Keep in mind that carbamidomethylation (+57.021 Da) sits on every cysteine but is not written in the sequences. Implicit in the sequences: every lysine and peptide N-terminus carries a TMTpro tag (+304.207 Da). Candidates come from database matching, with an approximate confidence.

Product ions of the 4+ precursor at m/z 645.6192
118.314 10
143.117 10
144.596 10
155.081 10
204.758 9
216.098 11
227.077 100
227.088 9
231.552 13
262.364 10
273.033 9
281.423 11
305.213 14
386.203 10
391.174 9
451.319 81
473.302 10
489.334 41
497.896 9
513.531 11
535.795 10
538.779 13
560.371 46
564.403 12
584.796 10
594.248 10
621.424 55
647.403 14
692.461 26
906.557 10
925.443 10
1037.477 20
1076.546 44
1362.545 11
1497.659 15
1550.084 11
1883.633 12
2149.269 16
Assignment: LAASQGDELVSQAVDVAGIK (90%)
Elemental formula: C100[13C]14H193N25[15N]4O37
Theoretical neutral mass: 2578.4463 Da
Precursor mass error: +0.5 ppm
Explained intensity: 49%
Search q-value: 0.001
Identified fragments: 451.319 -> y1 | 564.403 -> y2 | 621.424 -> y3 | 692.461 -> y4 | 906.557 -> y6 | 489.334 -> b2 | 560.371 -> b3 | 647.403 -> b4 | 1076.546 -> b8 | 216.098 -> SQ internal | 386.203 -> VSQA internal | 305.213 -> cleaved tag

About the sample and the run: The peptides result from digestion with trypsin. Data acquired on Orbitrap Exploris 480. Processing: isotope clusters collapsed and converted to charge 1; other peaks left as measured.